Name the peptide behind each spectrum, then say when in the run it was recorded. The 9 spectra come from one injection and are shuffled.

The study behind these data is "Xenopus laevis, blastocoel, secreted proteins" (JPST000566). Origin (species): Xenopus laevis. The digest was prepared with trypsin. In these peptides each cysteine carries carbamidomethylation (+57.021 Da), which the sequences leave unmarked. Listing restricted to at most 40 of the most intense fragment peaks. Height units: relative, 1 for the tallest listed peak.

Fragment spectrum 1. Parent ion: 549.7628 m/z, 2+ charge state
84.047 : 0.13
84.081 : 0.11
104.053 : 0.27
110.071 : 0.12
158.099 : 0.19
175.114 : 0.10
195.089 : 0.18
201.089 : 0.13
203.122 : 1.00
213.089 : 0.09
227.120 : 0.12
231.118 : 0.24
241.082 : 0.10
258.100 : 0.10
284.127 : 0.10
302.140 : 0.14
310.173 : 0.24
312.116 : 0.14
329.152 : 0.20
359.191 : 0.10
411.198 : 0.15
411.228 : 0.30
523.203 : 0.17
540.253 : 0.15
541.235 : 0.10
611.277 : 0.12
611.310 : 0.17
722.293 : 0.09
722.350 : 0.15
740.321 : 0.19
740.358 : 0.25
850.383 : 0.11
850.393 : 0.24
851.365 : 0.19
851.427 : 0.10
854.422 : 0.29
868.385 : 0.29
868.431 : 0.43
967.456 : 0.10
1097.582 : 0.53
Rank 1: MVQEAETYK
Posterior probability: 0.99
Matched peaks:
84.047 : 0.13 (E-18 immonium)
84.081 : 0.11 (K-17 immonium)
104.053 : 0.27 (M immonium)
110.071 : 0.12 (?)
158.099 : 0.19 (?)
175.114 : 0.10 (?)
195.089 : 0.18 (?)
201.089 : 0.13 (int(EA))
203.122 : 1.00 (a2)
213.089 : 0.09 (?)
227.120 : 0.12 (?)
231.118 : 0.24 (b2)
241.082 : 0.10 (?)
258.100 : 0.10 (?)
284.127 : 0.10 (?)
302.140 : 0.14 (?)
310.173 : 0.24 (y2)
312.116 : 0.14 (?)
329.152 : 0.20 (?)
359.191 : 0.10 (?)
411.198 : 0.15 (?)
411.228 : 0.30 (y3)
523.203 : 0.17 (?)
540.253 : 0.15 (y4)
541.235 : 0.10 (p-17^2)
611.277 : 0.12 (?)
611.310 : 0.17 (y5)
722.293 : 0.09 (?)
722.350 : 0.15 (y6-18)
740.321 : 0.19 (?)
740.358 : 0.25 (y6)
850.383 : 0.11 (?)
850.393 : 0.24 (y7-18)
851.365 : 0.19 (y7-17)
851.427 : 0.10 (?)
854.422 : 0.29 (?)
868.385 : 0.29 (y7)
868.431 : 0.43 (?)
967.456 : 0.10 (y8)
1097.582 : 0.53 (?)
RT (min): 122.7

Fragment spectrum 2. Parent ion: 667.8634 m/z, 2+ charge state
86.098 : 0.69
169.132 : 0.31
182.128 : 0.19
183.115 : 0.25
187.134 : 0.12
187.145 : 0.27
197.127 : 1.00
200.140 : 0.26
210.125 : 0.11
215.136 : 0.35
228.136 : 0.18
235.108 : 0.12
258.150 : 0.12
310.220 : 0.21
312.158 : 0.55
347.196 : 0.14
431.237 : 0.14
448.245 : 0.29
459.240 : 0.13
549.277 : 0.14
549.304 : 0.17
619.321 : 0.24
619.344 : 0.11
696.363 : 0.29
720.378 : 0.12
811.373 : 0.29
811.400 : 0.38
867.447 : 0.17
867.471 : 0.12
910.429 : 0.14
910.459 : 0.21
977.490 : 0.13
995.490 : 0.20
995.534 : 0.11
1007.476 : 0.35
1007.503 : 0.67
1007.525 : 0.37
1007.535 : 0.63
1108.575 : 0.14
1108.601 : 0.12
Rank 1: ITLPVDFTTAEK
Posterior probability: 0.90
Matched peaks:
86.098 : 0.69 (L/I immonium)
169.132 : 0.31 (?)
182.128 : 0.19 (?)
183.115 : 0.25 (?)
187.134 : 0.12 (?)
187.145 : 0.27 (a2)
197.127 : 1.00 (b2-18)
200.140 : 0.26 (?)
210.125 : 0.11 (?)
215.136 : 0.35 (b2)
228.136 : 0.18 (?)
235.108 : 0.12 (?)
258.150 : 0.12 (y2-18)
310.220 : 0.21 (b3-18)
312.158 : 0.55 (int(PVD))
347.196 : 0.14 (y3)
431.237 : 0.14 (?)
448.245 : 0.29 (y4)
459.240 : 0.13 (?)
549.277 : 0.14 (y5)
549.304 : 0.17 (?)
619.321 : 0.24 (?)
619.344 : 0.11 (?)
696.363 : 0.29 (y6)
720.378 : 0.12 (?)
811.373 : 0.29 (y7)
811.400 : 0.38 (?)
867.447 : 0.17 (?)
867.471 : 0.12 (?)
910.429 : 0.14 (?)
910.459 : 0.21 (y8)
977.490 : 0.13 (?)
995.490 : 0.20 (?)
995.534 : 0.11 (?)
1007.476 : 0.35 (?)
1007.503 : 0.67 (y9)
1007.525 : 0.37 (?)
1007.535 : 0.63 (?)
1108.575 : 0.14 (?)
1108.601 : 0.12 (?)
RT (min): 140.9

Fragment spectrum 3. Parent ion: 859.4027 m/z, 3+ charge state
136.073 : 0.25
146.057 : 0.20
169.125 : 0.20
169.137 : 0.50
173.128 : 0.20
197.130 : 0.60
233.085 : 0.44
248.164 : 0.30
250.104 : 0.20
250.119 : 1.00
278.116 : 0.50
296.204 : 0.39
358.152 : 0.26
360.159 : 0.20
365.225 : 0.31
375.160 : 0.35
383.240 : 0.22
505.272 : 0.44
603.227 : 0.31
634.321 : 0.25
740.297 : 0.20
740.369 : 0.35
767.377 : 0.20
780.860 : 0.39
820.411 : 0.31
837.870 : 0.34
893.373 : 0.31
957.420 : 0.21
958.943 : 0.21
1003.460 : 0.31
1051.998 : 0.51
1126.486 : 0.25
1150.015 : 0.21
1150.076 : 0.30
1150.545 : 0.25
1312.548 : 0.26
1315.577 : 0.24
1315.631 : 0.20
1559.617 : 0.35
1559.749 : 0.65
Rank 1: NYPVVSIEDPFDQDHWEAWTK
Posterior probability: 0.99
Matched peaks:
136.073 : 0.25 (?)
146.057 : 0.20 (?)
169.125 : 0.20 (?)
169.137 : 0.50 (int(PV-28))
173.128 : 0.20 (?)
197.130 : 0.60 (int(PV))
233.085 : 0.44 (?)
248.164 : 0.30 (y2)
250.104 : 0.20 (?)
250.119 : 1.00 (a2)
278.116 : 0.50 (b2)
296.204 : 0.39 (int(PVV))
358.152 : 0.26 (b3-17)
360.159 : 0.20 (int(DPF))
365.225 : 0.31 (?)
375.160 : 0.35 (b3)
383.240 : 0.22 (?)
505.272 : 0.44 (y4)
603.227 : 0.31 (?)
634.321 : 0.25 (y5)
740.297 : 0.20 (int(PFDQDH))
740.369 : 0.35 (?)
767.377 : 0.20 (?)
780.860 : 0.39 (?)
820.411 : 0.31 (y6)
837.870 : 0.34 (y13^2)
893.373 : 0.31 (y14-18^2)
957.420 : 0.21 (y7)
958.943 : 0.21 (y15^2)
1003.460 : 0.31 (?)
1051.998 : 0.51 (y17^2)
1126.486 : 0.25 (?)
1150.015 : 0.21 (y19^2)
1150.076 : 0.30 (?)
1150.545 : 0.25 (?)
1312.548 : 0.26 (?)
1315.577 : 0.24 (y10)
1315.631 : 0.20 (?)
1559.617 : 0.35 (?)
1559.749 : 0.65 (y12)
RT (min): 169.7

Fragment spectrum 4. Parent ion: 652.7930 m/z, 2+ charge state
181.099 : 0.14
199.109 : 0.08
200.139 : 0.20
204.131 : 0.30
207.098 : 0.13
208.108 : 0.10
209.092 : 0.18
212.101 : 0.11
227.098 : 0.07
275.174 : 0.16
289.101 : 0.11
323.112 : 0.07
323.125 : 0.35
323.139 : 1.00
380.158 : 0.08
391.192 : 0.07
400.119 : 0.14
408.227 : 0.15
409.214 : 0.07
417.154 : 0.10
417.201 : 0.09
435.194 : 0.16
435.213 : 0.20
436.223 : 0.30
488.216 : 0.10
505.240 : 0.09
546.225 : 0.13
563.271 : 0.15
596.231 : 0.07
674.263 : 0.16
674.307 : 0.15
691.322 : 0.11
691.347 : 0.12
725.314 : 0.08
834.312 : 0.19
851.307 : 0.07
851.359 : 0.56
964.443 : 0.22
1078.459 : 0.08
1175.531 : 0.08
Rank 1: EPNLCQQCAGK
Posterior probability: 0.99
Matched peaks:
181.099 : 0.14 (?)
199.109 : 0.08 (a2)
200.139 : 0.20 (?)
204.131 : 0.30 (y2)
207.098 : 0.13 (?)
208.108 : 0.10 (?)
209.092 : 0.18 (b2-18)
212.101 : 0.11 (int(PN))
227.098 : 0.07 (b2)
275.174 : 0.16 (y3)
289.101 : 0.11 (int(CQ))
323.112 : 0.07 (?)
323.125 : 0.35 (?)
323.139 : 1.00 (b3-18)
380.158 : 0.08 (?)
391.192 : 0.07 (?)
400.119 : 0.14 (?)
408.227 : 0.15 (?)
409.214 : 0.07 (?)
417.154 : 0.10 (int(CQQ))
417.201 : 0.09 (?)
435.194 : 0.16 (y4)
435.213 : 0.20 (?)
436.223 : 0.30 (b4-18)
488.216 : 0.10 (?)
505.240 : 0.09 (?)
546.225 : 0.13 (y5-17)
563.271 : 0.15 (y5)
596.231 : 0.07 (b5-18)
674.263 : 0.16 (?)
674.307 : 0.15 (y6-17)
691.322 : 0.11 (y6)
691.347 : 0.12 (?)
725.314 : 0.08 (b6-17)
834.312 : 0.19 (y7-17)
851.307 : 0.07 (?)
851.359 : 0.56 (y7)
964.443 : 0.22 (y8)
1078.459 : 0.08 (y9)
1175.531 : 0.08 (y10)
RT (min): 122.0

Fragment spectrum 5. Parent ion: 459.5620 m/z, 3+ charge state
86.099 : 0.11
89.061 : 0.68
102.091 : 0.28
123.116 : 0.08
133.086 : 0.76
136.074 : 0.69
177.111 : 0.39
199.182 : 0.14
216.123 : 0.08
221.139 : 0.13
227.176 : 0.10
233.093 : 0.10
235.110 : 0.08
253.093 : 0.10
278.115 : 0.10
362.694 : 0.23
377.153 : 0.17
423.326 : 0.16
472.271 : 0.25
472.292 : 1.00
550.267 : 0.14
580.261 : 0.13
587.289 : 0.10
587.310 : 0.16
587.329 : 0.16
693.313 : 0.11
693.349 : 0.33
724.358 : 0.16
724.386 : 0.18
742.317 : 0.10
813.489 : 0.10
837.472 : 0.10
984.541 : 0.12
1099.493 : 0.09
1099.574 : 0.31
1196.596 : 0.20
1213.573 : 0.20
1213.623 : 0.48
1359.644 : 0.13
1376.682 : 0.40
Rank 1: YNDFLHDPLSR
Posterior probability: 0.99
Matched peaks:
86.099 : 0.11 (L/I immonium)
89.061 : 0.68 (?)
102.091 : 0.28 (?)
123.116 : 0.08 (?)
133.086 : 0.76 (?)
136.074 : 0.69 (Y immonium)
177.111 : 0.39 (?)
199.182 : 0.14 (?)
216.123 : 0.08 (?)
221.139 : 0.13 (?)
227.176 : 0.10 (?)
233.093 : 0.10 (?)
235.110 : 0.08 (?)
253.093 : 0.10 (?)
278.115 : 0.10 (b2)
362.694 : 0.23 (y6^2)
377.153 : 0.17 (int(NDF))
423.326 : 0.16 (?)
472.271 : 0.25 (?)
472.292 : 1.00 (y4)
550.267 : 0.14 (y9^2)
580.261 : 0.13 (?)
587.289 : 0.10 (?)
587.310 : 0.16 (y5)
587.329 : 0.16 (?)
693.313 : 0.11 (?)
693.349 : 0.33 (?)
724.358 : 0.16 (?)
724.386 : 0.18 (y6)
742.317 : 0.10 (?)
813.489 : 0.10 (?)
837.472 : 0.10 (y7)
984.541 : 0.12 (y8)
1099.493 : 0.09 (?)
1099.574 : 0.31 (y9)
1196.596 : 0.20 (y10-17)
1213.573 : 0.20 (y10)
1213.623 : 0.48 (?)
1359.644 : 0.13 (?)
1376.682 : 0.40 (p)
RT (min): 138.6

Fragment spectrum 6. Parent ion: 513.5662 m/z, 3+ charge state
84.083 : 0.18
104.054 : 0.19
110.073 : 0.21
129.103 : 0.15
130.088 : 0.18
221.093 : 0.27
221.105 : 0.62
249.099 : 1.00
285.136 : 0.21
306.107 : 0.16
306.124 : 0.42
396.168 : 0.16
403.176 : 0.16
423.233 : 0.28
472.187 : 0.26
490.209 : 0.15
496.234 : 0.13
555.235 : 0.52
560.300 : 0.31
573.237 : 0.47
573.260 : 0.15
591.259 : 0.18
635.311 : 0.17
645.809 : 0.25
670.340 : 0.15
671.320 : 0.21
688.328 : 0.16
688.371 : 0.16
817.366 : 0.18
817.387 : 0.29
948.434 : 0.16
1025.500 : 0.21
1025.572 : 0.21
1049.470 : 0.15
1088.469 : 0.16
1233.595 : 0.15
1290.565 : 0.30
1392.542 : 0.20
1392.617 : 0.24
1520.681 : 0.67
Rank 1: [-17.0265]-QHGPSTMEQHFEK
Posterior probability: 0.99
Matched peaks:
84.083 : 0.18 (K-17 immonium)
104.054 : 0.19 (M immonium)
110.073 : 0.21 (H immonium)
129.103 : 0.15 (y1-18)
130.088 : 0.18 (y1-17)
221.093 : 0.27 (?)
221.105 : 0.62 (a2)
249.099 : 1.00 (b2)
285.136 : 0.21 (int(HF))
306.107 : 0.16 (?)
306.124 : 0.42 (b3)
396.168 : 0.16 (?)
403.176 : 0.16 (b4)
423.233 : 0.28 (y3)
472.187 : 0.26 (b5-18)
490.209 : 0.15 (b5)
496.234 : 0.13 (?)
555.235 : 0.52 (?)
560.300 : 0.31 (y4)
573.237 : 0.47 (b6-18)
573.260 : 0.15 (?)
591.259 : 0.18 (b6)
635.311 : 0.17 (?)
645.809 : 0.25 (y11^2)
670.340 : 0.15 (y5-18)
671.320 : 0.21 (y5-17)
688.328 : 0.16 (y5)
688.371 : 0.16 (?)
817.366 : 0.18 (?)
817.387 : 0.29 (y6)
948.434 : 0.16 (y7)
1025.500 : 0.21 (?)
1025.572 : 0.21 (?)
1049.470 : 0.15 (y8)
1088.469 : 0.16 (?)
1233.595 : 0.15 (y10)
1290.565 : 0.30 (y11)
1392.542 : 0.20 (b12)
1392.617 : 0.24 (?)
1520.681 : 0.67 (?)
RT (min): 131.5

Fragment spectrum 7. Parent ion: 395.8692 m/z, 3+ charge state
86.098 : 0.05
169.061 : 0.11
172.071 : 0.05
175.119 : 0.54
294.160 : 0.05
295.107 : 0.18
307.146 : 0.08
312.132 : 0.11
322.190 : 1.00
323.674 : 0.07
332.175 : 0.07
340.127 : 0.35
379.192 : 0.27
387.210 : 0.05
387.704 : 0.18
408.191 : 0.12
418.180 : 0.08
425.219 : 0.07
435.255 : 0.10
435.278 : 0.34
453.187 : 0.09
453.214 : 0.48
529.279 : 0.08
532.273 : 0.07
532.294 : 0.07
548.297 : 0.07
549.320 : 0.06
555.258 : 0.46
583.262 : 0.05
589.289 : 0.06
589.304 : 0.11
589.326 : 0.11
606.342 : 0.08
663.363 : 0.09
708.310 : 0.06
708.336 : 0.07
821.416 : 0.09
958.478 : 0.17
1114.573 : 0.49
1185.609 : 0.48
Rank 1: AGVHLCIQCK
Posterior probability: 0.99
Matched peaks:
86.098 : 0.05 (L/I immonium)
169.061 : 0.11 (?)
172.071 : 0.05 (?)
175.119 : 0.54 (?)
294.160 : 0.05 (?)
295.107 : 0.18 (?)
307.146 : 0.08 (y2)
312.132 : 0.11 (?)
322.190 : 1.00 (?)
323.674 : 0.07 (?)
332.175 : 0.07 (?)
340.127 : 0.35 (?)
379.192 : 0.27 (?)
387.210 : 0.05 (?)
387.704 : 0.18 (?)
408.191 : 0.12 (?)
418.180 : 0.08 (y3-17)
425.219 : 0.07 (?)
435.255 : 0.10 (?)
435.278 : 0.34 (?)
453.187 : 0.09 (?)
453.214 : 0.48 (?)
529.279 : 0.08 (y8^2)
532.273 : 0.07 (?)
532.294 : 0.07 (?)
548.297 : 0.07 (y4)
549.320 : 0.06 (?)
555.258 : 0.46 (?)
583.262 : 0.05 (?)
589.289 : 0.06 (?)
589.304 : 0.11 (?)
589.326 : 0.11 (?)
606.342 : 0.08 (?)
663.363 : 0.09 (?)
708.310 : 0.06 (?)
708.336 : 0.07 (y5)
821.416 : 0.09 (y6)
958.478 : 0.17 (y7)
1114.573 : 0.49 (y9)
1185.609 : 0.48 (p)
RT (min): 131.8

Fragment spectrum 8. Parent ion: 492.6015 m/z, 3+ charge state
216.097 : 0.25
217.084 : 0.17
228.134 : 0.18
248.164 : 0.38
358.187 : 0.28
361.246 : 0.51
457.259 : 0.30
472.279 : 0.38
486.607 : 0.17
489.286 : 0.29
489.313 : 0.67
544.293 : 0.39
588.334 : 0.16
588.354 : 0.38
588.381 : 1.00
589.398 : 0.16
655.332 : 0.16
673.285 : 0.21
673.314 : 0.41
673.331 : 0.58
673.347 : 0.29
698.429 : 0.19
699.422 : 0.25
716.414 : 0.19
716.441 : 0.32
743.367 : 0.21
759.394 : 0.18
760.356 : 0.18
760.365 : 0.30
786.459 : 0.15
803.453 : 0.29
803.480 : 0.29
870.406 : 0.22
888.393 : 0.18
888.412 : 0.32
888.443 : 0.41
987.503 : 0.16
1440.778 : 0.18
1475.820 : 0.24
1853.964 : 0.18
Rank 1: SNRVSESQVQLTK
Posterior probability: 0.99
Matched peaks:
216.097 : 0.25 (int(SQ))
217.084 : 0.17 (int(SE))
228.134 : 0.18 (int(QV))
248.164 : 0.38 (y2)
358.187 : 0.28 (b3)
361.246 : 0.51 (y3)
457.259 : 0.30 (b4)
472.279 : 0.38 (y4-17)
486.607 : 0.17 (p-18^3)
489.286 : 0.29 (?)
489.313 : 0.67 (y4)
544.293 : 0.39 (b5)
588.334 : 0.16 (?)
588.354 : 0.38 (?)
588.381 : 1.00 (y5)
589.398 : 0.16 (?)
655.332 : 0.16 (b6-18)
673.285 : 0.21 (?)
673.314 : 0.41 (?)
673.331 : 0.58 (b6)
673.347 : 0.29 (?)
698.429 : 0.19 (y6-18)
699.422 : 0.25 (y6-17)
716.414 : 0.19 (?)
716.441 : 0.32 (y6)
743.367 : 0.21 (?)
759.394 : 0.18 (?)
760.356 : 0.18 (b7)
760.365 : 0.30 (?)
786.459 : 0.15 (y7-17)
803.453 : 0.29 (y7)
803.480 : 0.29 (?)
870.406 : 0.22 (b8-18)
888.393 : 0.18 (?)
888.412 : 0.32 (b8)
888.443 : 0.41 (?)
987.503 : 0.16 (b9)
1440.778 : 0.18 (?)
1475.820 : 0.24 (p)
1853.964 : 0.18 (?)
RT (min): 123.0

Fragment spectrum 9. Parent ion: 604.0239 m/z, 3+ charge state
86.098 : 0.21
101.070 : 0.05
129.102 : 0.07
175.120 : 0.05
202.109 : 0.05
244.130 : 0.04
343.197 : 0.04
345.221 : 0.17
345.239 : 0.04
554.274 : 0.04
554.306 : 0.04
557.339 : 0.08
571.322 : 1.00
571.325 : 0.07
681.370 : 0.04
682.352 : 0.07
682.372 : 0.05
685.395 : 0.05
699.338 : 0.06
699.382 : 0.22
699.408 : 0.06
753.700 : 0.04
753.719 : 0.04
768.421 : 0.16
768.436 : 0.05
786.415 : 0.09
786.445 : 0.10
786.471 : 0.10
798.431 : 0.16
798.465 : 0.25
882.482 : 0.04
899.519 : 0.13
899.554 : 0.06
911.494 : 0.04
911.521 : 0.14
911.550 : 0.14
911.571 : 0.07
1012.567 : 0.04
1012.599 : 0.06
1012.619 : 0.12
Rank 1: KDTVIQTILVQPEGIR
Posterior probability: 0.99
Matched peaks:
86.098 : 0.21 (L/I immonium)
101.070 : 0.05 (Q immonium)
129.102 : 0.07 (?)
175.120 : 0.05 (y1)
202.109 : 0.05 (?)
244.130 : 0.04 (b2)
343.197 : 0.04 (b6^2)
345.221 : 0.17 (y3)
345.239 : 0.04 (?)
554.274 : 0.04 (?)
554.306 : 0.04 (y5-17)
557.339 : 0.08 (b5)
571.322 : 1.00 (y5)
571.325 : 0.07 (?)
681.370 : 0.04 (y6-18)
682.352 : 0.07 (y6-17)
682.372 : 0.05 (?)
685.395 : 0.05 (b6)
699.338 : 0.06 (?)
699.382 : 0.22 (y6)
699.408 : 0.06 (?)
753.700 : 0.04 (?)
753.719 : 0.04 (?)
768.421 : 0.16 (b7-18)
768.436 : 0.05 (?)
786.415 : 0.09 (?)
786.445 : 0.10 (b7)
786.471 : 0.10 (?)
798.431 : 0.16 (y7)
798.465 : 0.25 (?)
882.482 : 0.04 (b8-17)
899.519 : 0.13 (b8)
899.554 : 0.06 (?)
911.494 : 0.04 (?)
911.521 : 0.14 (y8)
911.550 : 0.14 (?)
911.571 : 0.07 (?)
1012.567 : 0.04 (?)
1012.599 : 0.06 (b9)
1012.619 : 0.12 (?)
RT (min): 139.4